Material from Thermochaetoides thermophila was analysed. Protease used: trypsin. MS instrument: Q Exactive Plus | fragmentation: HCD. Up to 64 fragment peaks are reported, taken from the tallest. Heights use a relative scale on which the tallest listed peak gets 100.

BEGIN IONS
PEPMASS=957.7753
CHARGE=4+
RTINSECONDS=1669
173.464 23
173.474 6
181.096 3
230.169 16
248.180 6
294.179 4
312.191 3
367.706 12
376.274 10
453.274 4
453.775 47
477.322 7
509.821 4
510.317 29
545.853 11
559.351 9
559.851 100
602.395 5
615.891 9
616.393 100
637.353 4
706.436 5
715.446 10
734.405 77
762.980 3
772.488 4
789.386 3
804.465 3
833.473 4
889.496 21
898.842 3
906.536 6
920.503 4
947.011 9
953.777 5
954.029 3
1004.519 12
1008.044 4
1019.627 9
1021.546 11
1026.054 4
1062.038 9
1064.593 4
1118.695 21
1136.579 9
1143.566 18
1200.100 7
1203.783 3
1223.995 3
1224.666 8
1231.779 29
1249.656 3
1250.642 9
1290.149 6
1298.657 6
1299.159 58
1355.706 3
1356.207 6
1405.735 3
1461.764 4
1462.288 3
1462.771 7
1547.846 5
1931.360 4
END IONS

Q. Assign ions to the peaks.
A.
376.274 → y1+
477.322 → y2+
637.353 → y3+
734.405 → y4+
367.706 → y4++
833.473 → y5+
920.503 → y6+
1021.546 → y7+
1136.579 → y8+
1249.656 → y9+
889.496 → y12++
947.011 → y13++
1004.519 → y14++
1062.038 → y15++
1143.566 → y16++
1200.100 → y17++
1250.642 → y18++
1299.159 → y19++
1355.706 → y20++
1461.764 → y22++
906.536 → b4+
453.775 → b4++
1019.627 → b5+
510.317 → b5++
1118.695 → b6+
559.851 → b6++
1231.779 → b7+
616.393 → b7++
715.446 → b9++
1026.054 → b14++
1547.846 → b22++
1064.593 → b23+++
1290.149 → y19-H2O++
706.436 → b9-H2O++
762.980 → b10-H2O++
1203.783 → a7+
294.179 → internal IPT-H2O
312.191 → internal IPT
230.169 → whole tag
1356.207 → y20++ 13C

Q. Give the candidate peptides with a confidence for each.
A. (tmt)-FK(tmt)GDIVIPTLYDDDGNK(tmt)IDTSVPC(cam)TK(tmt)
Posterior probability: 99%

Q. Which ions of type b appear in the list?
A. b4, b5, b6, b7, b9, b14, b22 and b23.

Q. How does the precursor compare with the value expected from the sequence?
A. Referenced to the computed m/z of 957.7782, the error is -3.1 ppm.